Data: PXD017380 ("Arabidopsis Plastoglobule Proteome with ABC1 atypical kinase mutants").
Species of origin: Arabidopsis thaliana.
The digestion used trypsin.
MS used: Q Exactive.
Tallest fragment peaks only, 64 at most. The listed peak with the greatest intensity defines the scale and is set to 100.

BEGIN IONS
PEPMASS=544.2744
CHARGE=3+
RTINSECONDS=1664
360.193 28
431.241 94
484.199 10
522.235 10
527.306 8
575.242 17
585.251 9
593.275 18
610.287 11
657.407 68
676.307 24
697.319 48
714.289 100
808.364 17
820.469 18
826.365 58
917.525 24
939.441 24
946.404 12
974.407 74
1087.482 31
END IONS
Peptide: THAC[Propionamide]TEPYIIAANR (70%)
Fragment assignments: 431.241 -> y(4); 657.407 -> y(6) +II; 820.469 -> y(7) +Y; 917.525 -> y(8) +P; 484.199 -> b(4); 585.251 -> b(5) +T; 714.289 -> b(6) +E; 974.407 -> b(8) +PY; 1087.482 -> b(9) +I